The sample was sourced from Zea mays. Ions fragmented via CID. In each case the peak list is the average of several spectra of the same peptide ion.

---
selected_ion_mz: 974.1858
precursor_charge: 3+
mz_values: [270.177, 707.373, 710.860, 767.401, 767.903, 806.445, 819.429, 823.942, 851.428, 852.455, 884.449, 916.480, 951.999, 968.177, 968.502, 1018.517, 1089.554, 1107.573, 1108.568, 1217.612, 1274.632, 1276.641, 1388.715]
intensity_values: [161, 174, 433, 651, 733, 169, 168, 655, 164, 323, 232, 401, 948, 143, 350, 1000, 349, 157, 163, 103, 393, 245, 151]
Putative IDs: {"VAVVGGSHGGFLTTHLIGQAPDTFVAAAAR": "90%"}
Explained intensity: 96%; Cleavages seen: 12 of 29; Residues the ladder does not order: V1-V3, G5-H8, G9-T14, P21-D22, F24-R30
Assignments: 270.18: b_3 | 707.37: b_8 | 710.86: b_15++ | 767.40: b_16++ | 767.90: b_16++ M+1 | 806.45: y_8 | 819.43: y_16++ | 823.94: b_17++ | 852.46: b_18++ | 884.45: y_27+++ | 916.48: b_19++ | 952.00: b_20++ | 968.18: precursor-H2O+++ | 968.50: precursor-H2O+++ M+1 | 1018.52: y_10 | 1089.55: y_11 | 1107.57: y_22++ | 1108.57: b_23++ | 1217.61: y_12 | 1274.63: y_13 | 1276.64: y_26++